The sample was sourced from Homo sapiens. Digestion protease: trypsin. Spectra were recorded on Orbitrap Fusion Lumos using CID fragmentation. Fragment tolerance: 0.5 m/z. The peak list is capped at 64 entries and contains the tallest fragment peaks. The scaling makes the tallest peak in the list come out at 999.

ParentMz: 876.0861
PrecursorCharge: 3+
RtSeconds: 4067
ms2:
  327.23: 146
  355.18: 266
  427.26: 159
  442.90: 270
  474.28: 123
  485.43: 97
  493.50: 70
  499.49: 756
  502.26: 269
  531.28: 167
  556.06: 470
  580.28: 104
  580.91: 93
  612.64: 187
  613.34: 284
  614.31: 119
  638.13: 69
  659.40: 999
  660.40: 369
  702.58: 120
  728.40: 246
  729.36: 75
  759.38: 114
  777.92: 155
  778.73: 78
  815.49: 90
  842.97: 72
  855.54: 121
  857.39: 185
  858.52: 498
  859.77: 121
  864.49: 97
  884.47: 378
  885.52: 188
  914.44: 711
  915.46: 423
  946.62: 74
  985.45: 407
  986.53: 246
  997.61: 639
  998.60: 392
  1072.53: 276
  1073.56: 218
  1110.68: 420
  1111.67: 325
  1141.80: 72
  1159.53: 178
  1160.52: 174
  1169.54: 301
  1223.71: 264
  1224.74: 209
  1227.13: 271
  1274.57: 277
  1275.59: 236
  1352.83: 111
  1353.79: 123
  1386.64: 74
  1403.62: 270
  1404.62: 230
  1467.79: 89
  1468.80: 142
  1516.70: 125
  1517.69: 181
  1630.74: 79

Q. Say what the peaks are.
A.
y3	427.26
y5	613.34
y6	728.40
y7	857.39
y8	914.44
y9	985.45
y9(2+)	493.50
y10	1072.53
y11	1159.53
y11(2+)	580.28
y12	1274.57
y12(2+)	638.13
y13	1403.62
y13(2+)	702.58
y14	1516.70
y15(2+)	815.49
y21(2+)	1141.80
b3	531.28
b4	659.40
b6	884.47
b6(2+)	442.90
b7	997.61
b7(2+)	499.49
b8	1110.68
b8(2+)	556.06
b9	1223.71
b9(2+)	612.64
b10	1352.83
b11	1467.79
b12(2+)	777.92
b20(2+)	1169.54
y13-NH3	1386.64
y5 M+1	614.31
b4 M+1	660.40
y6 M+1	729.36
y8 M+1	915.46
y9 M+1	986.53
b7 M+1	998.60
y10 M+1	1073.56
b8 M+1	1111.67
b9 M+1	1224.74
y12 M+1	1275.59
y13 M+1	1404.62

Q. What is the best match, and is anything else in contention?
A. [TMT6plex]-DGEQPQILLEDSSAGEDSVHDR [confident, 99%]

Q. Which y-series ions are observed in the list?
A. y3, y5, y6, y7, y8, y9, y10, y11, y12, y13, y14, y15 and y21.

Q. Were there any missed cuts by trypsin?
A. Missed sites: 0.